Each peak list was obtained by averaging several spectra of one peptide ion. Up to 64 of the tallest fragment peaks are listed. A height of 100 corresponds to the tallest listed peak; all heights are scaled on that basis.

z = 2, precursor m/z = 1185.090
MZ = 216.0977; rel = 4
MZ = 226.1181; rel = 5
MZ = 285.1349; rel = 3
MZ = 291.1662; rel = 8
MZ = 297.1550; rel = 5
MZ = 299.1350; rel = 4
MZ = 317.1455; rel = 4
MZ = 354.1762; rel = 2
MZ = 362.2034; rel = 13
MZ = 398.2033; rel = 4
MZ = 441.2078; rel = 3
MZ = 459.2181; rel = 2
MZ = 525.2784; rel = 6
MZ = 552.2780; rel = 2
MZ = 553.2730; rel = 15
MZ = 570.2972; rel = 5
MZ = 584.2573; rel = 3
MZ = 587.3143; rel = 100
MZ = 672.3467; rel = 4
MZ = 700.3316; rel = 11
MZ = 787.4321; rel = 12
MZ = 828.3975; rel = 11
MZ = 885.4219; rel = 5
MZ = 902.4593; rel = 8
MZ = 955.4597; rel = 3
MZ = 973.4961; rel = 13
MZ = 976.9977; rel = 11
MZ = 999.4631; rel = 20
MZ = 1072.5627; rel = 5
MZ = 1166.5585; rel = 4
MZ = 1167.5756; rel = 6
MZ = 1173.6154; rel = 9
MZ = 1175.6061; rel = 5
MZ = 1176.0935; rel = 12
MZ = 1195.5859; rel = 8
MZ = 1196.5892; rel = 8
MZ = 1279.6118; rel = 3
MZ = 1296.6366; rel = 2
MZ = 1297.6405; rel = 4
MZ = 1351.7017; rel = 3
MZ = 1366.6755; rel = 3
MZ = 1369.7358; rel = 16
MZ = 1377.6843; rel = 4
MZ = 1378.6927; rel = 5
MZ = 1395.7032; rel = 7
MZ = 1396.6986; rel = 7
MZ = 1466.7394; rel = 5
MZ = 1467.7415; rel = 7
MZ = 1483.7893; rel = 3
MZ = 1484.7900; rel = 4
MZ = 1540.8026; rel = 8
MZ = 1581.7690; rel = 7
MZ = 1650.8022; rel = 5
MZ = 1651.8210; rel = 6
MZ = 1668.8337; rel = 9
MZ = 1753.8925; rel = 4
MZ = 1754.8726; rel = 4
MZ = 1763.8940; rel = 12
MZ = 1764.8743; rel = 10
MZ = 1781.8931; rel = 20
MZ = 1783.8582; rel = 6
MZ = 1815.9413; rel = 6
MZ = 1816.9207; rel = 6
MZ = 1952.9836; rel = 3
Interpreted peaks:
| m/z | ion |
|---|---|
| 291.17 | y3 |
| 362.20 | y4 |
| 587.31 | y6 |
| 787.43 | y8 |
| 902.46 | y9 |
| 973.50 | y10 |
| 1072.56 | y11 |
| 1173.62 | y12 |
| 1369.74 | y14 |
| 1816.92 | y18 |
| 216.10 | b2 |
| 317.15 | b3 |
| 553.27 | b5 |
| 828.40 | b7 |
| 885.42 | b8 |
| 1396.70 | b13 |
| 1467.74 | b14 |
| 570.30 | y6-NH3 |
| 1466.74 | y15-H2O |
| 299.14 | b3-H2O |
| 398.20 | b4-H2O |
| 1279.61 | b12-H2O |
| 1378.69 | b13-H2O |
| 1764.87 | b17-H2O |
| 525.28 | a5 |
| 1176.09 | parent-H2O++ |
| 226.12 | int PQ |
| 285.13 | int HF |
| 297.16 | int PQA |
| 354.18 | int PQAG |
| 441.21 | int PQAGS |
Putative IDs: {"SQTVHFQGN(deam)PVTVAN(deam)SIPQAGSK": "very strong"}
Modifications: deamidation on N9 and deamidation on N15
Chemical formula: C102H161N29O36
Theoretical neutral mass: 2368.1659 Da
Organism: Escherichia coli

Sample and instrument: Sample: Escherichia coli. The spectra were recorded with HCD fragmentation.